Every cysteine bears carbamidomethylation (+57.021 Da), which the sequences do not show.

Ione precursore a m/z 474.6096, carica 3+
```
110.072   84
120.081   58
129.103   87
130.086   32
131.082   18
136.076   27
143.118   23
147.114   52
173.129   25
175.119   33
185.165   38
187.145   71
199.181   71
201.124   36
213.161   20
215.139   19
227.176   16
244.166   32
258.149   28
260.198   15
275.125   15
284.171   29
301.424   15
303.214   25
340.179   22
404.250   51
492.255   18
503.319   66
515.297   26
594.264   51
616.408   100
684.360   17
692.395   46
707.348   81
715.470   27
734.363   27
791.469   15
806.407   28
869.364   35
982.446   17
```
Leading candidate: VGHQGDIVLVSGIK 0.99
Mods: none; Formula: C63H108N18O19; Calculated monoisotopic mass: 1420.8038 Da; From protein: Nuclear pore membrane glycoprotein 210 (nup210, F1QC46); Location: 194-207; Neutral mass: 1420.807 Da; Order not shown by the fragments: V1-D6, S11-G12
Peaks accounted for:
m/z 110.072: immonium H
m/z 129.103: a_2
m/z 130.086: y_1-NH3
m/z 147.114: y_1
m/z 185.165: IV-CO internal
m/z 213.161: IV internal
m/z 260.198: y_2
m/z 404.250: y_4
m/z 503.319: y_5
m/z 594.264: b_6
m/z 616.408: y_6
m/z 707.348: b_7
m/z 715.470: y_7
m/z 806.407: b_8

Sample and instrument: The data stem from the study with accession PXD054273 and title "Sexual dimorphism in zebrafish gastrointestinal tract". The sample is from Danio rerio. Conditions of this sample: material: gastrointestinal tract. The protease used was trypsin. Data were collected with HCD fragmentation on Q Exactive HF.